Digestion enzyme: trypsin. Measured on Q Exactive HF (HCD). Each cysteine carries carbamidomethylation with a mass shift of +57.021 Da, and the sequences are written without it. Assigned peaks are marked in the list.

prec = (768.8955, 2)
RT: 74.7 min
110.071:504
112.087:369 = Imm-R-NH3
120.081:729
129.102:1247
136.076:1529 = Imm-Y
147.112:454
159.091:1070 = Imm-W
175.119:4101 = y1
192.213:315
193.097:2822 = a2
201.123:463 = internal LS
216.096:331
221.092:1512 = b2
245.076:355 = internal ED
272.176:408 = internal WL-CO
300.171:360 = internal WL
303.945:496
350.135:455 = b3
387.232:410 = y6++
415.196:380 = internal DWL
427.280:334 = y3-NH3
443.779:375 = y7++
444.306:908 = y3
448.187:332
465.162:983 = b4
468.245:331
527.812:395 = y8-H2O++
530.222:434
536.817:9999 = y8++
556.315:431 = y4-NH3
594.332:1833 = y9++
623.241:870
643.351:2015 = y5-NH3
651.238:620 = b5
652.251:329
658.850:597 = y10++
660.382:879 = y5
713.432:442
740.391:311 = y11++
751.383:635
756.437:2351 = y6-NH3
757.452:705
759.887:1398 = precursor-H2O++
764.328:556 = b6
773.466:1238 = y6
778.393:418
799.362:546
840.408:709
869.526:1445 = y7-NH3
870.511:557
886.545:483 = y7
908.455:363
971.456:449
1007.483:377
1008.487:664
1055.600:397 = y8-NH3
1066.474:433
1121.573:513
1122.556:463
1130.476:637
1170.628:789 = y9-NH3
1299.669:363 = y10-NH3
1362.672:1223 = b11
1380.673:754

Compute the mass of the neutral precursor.
1535.776 Da, calculated as (m/z − 1.00728) × 2.

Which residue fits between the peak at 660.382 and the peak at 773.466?
Here the gap is 113.084, a match for leucine or isoleucine (L/I) with its residue mass of 113.084.

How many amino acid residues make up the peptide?
12 residues in total.

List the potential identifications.
GYEDWLLSEIRR
Probability correct: 0.99